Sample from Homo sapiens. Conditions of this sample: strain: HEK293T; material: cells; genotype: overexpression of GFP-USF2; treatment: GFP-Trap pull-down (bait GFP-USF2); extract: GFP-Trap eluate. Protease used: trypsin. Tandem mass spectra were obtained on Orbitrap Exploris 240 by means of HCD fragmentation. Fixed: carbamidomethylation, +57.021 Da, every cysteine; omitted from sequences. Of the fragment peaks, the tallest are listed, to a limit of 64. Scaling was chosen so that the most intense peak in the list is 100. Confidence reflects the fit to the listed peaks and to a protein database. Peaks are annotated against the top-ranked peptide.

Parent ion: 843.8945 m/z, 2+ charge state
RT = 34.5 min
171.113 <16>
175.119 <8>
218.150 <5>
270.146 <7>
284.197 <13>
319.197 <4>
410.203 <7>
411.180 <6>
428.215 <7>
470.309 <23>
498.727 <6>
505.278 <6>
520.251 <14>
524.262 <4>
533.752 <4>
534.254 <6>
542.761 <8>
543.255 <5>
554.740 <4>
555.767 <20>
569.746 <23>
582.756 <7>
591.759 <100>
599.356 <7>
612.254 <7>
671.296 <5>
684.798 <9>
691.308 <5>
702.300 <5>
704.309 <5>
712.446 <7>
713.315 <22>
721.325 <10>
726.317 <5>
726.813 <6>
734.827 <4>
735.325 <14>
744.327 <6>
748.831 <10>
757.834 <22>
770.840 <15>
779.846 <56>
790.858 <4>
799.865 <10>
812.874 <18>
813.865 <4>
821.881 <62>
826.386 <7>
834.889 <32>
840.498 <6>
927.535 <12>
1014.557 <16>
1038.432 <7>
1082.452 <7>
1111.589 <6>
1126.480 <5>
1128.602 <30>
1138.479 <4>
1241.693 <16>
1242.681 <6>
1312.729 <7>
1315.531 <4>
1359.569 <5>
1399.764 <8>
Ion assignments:
m/z 218.150: y2+ +AK
m/z 319.197: y3+ +T
m/z 505.278: y4+ +W
m/z 1126.480: y10+
m/z 702.300: y12++ +YN
m/z 171.113: b2+ +AV
m/z 284.197: b3+ +I
m/z 554.740: y10-H2O++
m/z 612.254: y11-NH3++
m/z 799.865: y14-NH3++
m/z 834.889: prec-H2O++
Assignment: AVIYNPATQADWTAK + a calcium ion in place of two protons (+37.947 Da) (site open) [40%]
Precursor neutral mass: 1685.774 Da